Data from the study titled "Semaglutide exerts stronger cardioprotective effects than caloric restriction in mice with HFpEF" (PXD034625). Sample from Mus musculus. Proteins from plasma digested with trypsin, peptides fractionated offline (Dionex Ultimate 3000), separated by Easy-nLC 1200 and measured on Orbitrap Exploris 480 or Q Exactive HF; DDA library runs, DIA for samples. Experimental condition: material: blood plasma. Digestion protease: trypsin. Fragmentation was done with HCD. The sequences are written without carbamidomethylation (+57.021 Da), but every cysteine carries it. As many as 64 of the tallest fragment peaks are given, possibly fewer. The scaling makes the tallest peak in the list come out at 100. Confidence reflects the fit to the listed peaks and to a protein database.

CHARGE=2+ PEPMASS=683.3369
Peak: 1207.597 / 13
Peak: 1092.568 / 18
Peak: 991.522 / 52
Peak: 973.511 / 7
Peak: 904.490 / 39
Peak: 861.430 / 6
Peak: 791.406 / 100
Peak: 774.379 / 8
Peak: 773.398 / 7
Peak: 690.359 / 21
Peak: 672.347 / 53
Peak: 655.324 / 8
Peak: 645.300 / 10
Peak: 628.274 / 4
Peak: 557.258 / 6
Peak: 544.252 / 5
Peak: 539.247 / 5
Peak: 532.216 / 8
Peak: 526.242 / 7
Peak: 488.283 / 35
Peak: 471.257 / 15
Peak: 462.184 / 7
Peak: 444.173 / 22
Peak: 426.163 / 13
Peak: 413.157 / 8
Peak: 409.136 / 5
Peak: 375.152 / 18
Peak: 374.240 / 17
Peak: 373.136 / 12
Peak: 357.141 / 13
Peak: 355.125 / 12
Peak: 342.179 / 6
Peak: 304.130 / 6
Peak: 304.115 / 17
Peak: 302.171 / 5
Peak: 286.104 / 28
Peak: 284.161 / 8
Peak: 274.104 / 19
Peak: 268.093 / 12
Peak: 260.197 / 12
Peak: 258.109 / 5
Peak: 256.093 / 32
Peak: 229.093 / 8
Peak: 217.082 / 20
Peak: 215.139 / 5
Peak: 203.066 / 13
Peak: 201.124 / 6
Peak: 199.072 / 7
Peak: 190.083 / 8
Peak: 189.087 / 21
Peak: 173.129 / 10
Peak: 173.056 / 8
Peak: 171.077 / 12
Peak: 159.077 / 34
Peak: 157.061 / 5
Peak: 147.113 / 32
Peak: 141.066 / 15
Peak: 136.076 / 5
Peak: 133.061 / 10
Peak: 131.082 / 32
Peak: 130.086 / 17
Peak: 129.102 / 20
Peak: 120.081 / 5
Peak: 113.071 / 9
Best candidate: ASDTSITW[Oxidation]NNLK (strong)
PTMs: oxidation on W8 | Error: +1.5 ppm | Matched intensity: 79% | Backbone bonds with an ion: 10 of 11 | Measured neutral mass: 1364.659 Da
Annotation:
Peak: 1207.597 / 13 y(10)
Peak: 1092.568 / 18 y(9)
Peak: 991.522 / 52 y(8)
Peak: 973.511 / 7 y(8)-H2O
Peak: 904.490 / 39 y(7)
Peak: 861.430 / 6 n/a
Peak: 791.406 / 100 y(6)
Peak: 774.379 / 8 y(6)-NH3
Peak: 773.398 / 7 y(6)-H2O
Peak: 690.359 / 21 y(5)
Peak: 672.347 / 53 n/a
Peak: 655.324 / 8 n/a
Peak: 645.300 / 10 n/a
Peak: 628.274 / 4 n/a
Peak: 557.258 / 6 b(6)-H2O
Peak: 544.252 / 5 int(W[Oxidation]NNL)
Peak: 539.247 / 5 n/a
Peak: 532.216 / 8 int(TW[Oxidation]NN)
Peak: 526.242 / 7 n/a
Peak: 488.283 / 35 y(4)
Peak: 471.257 / 15 y(4)-NH3
Peak: 462.184 / 7 b(5)
Peak: 444.173 / 22 b(5)-H2O
Peak: 426.163 / 13 n/a
Peak: 413.157 / 8 n/a
Peak: 409.136 / 5 n/a
Peak: 375.152 / 18 b(4)
Peak: 374.240 / 17 y(3)
Peak: 373.136 / 12 n/a
Peak: 357.141 / 13 b(4)-H2O
Peak: 355.125 / 12 n/a
Peak: 342.179 / 6 int(NNL)
Peak: 304.130 / 6 int(TW[Oxidation])
Peak: 304.115 / 17 int(SDT)
Peak: 302.171 / 5 int(TSI)
Peak: 286.104 / 28 int(SDT-H2O)
Peak: 284.161 / 8 int(TSI-H2O)
Peak: 274.104 / 19 b(3)
Peak: 268.093 / 12 n/a
Peak: 260.197 / 12 y(2)
Peak: 258.109 / 5 n/a
Peak: 256.093 / 32 b(3)-H2O
Peak: 229.093 / 8 int(NN)
Peak: 217.082 / 20 int(DT)
Peak: 215.139 / 5 int(IT)
Peak: 203.066 / 13 int(SD)
Peak: 201.124 / 6 int(SI)
Peak: 199.072 / 7 int(DT-H2O)
Peak: 190.083 / 8 n/a
Peak: 189.087 / 21 int(TS)
Peak: 173.129 / 10 int(SI-CO)
Peak: 173.056 / 8 n/a
Peak: 171.077 / 12 int(TS-H2O)
Peak: 159.077 / 34 b(2)
Peak: 157.061 / 5 n/a
Peak: 147.113 / 32 y(1)
Peak: 141.066 / 15 b(2)-H2O
Peak: 136.076 / 5 n/a
Peak: 133.061 / 10 n/a
Peak: 131.082 / 32 a(2)
Peak: 130.086 / 17 y(1)-NH3
Peak: 129.102 / 20 y(1)-H2O
Peak: 120.081 / 5 n/a
Peak: 113.071 / 9 n/a